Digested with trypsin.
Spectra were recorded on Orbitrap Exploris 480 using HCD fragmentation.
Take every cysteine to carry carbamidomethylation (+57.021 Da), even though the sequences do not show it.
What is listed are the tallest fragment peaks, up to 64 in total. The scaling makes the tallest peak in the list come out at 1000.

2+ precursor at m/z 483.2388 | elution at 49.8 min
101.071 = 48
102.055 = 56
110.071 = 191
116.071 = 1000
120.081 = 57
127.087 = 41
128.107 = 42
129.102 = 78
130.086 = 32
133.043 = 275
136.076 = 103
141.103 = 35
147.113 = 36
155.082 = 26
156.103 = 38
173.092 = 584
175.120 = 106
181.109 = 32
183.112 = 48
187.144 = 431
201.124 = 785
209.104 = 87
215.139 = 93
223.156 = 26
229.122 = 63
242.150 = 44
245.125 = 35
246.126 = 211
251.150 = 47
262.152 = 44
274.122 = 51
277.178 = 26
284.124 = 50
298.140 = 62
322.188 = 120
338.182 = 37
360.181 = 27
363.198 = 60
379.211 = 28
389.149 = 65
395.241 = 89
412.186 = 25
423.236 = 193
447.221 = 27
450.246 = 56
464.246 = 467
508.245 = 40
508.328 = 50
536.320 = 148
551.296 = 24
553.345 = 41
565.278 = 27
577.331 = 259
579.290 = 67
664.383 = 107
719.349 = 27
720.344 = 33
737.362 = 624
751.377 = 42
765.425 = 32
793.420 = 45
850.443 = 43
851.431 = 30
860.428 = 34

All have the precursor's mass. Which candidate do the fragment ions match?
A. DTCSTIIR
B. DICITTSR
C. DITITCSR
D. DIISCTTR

B, which is DICITTSR.

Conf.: confident, 99%
Peak annotations:
mz,ion
133.043,C(cam) immonium
175.120,y1
201.124,a2
229.122,b2
245.125,y2-NH3
262.152,y2
360.181,y6-H2O^2+
363.198,y3
389.149,b3
447.221,y4-NH3
464.246,y4
577.331,y5
719.349,y6-H2O
720.344,y6-NH3
737.362,y6
850.443,y7